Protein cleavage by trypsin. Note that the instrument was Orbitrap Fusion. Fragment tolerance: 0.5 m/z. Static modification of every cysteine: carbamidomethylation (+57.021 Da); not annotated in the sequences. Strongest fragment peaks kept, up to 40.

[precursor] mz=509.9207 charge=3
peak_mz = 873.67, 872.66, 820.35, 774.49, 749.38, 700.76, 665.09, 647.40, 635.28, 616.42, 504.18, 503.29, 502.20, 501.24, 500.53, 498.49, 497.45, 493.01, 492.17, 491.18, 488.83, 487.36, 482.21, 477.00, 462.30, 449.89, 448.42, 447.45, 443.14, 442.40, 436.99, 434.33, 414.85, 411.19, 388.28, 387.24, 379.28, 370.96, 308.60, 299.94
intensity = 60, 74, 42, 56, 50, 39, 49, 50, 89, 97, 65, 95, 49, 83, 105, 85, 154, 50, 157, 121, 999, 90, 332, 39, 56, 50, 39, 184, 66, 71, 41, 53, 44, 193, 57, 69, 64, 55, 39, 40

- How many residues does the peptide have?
  The peptide has 13 residues.

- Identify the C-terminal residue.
  Lysine, K.

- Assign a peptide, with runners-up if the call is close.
  - SM(ox)REDGGYEVIKK 99%

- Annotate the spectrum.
  y8^2 at 447.45 | y4 at 487.36 | a4 at 492.17 | b4-17 at 503.29 | y5 at 616.42 | b5 at 635.28 | y11^2 at 647.40 | b7 at 749.38

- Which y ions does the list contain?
  y4, y5, y8 and y11.

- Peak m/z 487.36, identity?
  It is y4 at m/z 487.36: the last 4 residues (VIKK), charge 1+.

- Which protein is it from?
  Glutamine synthetase (KP509_26G044000, A0A8T2RN05), residues 255 to 267.

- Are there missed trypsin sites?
  The count is 2, after R3 and K12.